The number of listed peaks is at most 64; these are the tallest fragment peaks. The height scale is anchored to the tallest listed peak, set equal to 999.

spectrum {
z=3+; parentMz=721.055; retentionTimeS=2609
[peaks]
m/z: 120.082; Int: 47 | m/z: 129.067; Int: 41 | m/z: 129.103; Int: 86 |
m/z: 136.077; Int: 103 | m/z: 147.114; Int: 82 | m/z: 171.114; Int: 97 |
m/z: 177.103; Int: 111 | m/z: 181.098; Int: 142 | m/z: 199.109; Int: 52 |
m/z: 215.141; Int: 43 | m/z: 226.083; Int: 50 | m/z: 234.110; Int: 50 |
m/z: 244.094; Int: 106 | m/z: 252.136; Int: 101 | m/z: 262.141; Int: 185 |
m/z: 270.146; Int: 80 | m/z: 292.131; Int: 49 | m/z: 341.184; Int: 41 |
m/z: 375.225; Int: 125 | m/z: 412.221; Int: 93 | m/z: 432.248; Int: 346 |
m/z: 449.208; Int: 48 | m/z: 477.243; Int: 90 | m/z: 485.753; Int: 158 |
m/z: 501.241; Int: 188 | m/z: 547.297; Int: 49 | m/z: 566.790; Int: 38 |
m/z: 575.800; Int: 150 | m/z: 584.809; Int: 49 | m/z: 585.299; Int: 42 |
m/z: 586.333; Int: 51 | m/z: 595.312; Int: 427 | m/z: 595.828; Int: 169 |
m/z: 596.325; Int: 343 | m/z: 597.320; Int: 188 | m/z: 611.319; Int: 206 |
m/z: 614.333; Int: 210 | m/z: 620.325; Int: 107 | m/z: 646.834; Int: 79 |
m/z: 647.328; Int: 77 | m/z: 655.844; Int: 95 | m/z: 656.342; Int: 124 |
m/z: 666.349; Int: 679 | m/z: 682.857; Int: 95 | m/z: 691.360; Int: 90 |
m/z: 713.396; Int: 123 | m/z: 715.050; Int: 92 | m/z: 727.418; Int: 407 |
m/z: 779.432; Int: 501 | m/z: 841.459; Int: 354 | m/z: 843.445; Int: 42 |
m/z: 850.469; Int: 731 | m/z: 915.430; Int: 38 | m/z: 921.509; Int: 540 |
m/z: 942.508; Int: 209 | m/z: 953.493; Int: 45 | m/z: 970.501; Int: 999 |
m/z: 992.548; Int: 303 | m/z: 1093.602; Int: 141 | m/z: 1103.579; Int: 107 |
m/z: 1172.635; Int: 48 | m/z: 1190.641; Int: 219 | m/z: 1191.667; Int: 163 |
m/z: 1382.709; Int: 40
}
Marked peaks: 147.114 y1 +K, 262.141 y2 +D, 375.225 y3 +L, 432.248 y4 +G, 595.312 y5 +Y, 666.349 y6 +A, 779.432 y7 +I, 850.469 y8 +A, 921.509 y9 +A, 992.548 y10 +A, 1093.602 y11 +T, 547.297 y11++, 1190.641 y12 +P, 595.828 y12++, 614.333 b5, 727.418 b6 +I, 841.459 b7 +N, 970.501 b8 +E, 485.753 b8++, 584.809 b10++ +PT, 620.325 b11++ +A, 655.844 b12++ +A, 691.360 b13++ +A, 129.103 y1-H2O, 1172.635 y12-H2O, 596.325 b5-H2O, 597.320 b5-NH3, 953.493 b8-NH3, 477.243 b8-NH3++, 575.800 b10-H2O++, 611.319 b11-H2O++, 646.834 b12-H2O++, 647.328 b12-NH3++, 682.857 b13-NH3++, 715.050 p-NH3+++, 171.114 GL internal, 181.098 PT-H2O internal, 199.109 PT internal, 226.083 NE-H2O internal, 244.094 NE internal, 252.136 PTA-H2O internal, 270.146 PTA internal, 292.131 AYG internal, 341.184 PTAA internal, 412.221 PTAAA internal, 136.077 Imm-Y, 656.342 b12++ isotope
Best hit: NVMRIINEPTAAAIAYGLDK via the M+1 peak
Match probability: 0.90
Other candidates: nothing close
PTMs: none
Formula: C95H158N26O29S
Bond coverage: 15 of 19
Protein match: Endoplasmic reticulum chaperone BiP (HSPA5, P11021)
Location: 194-213
Protein's organism: Homo sapiens
Measured neutral mass: 2160.143 Da (M+1 peak)

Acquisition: Organism: Homo sapiens. Ions fragmented via HCD.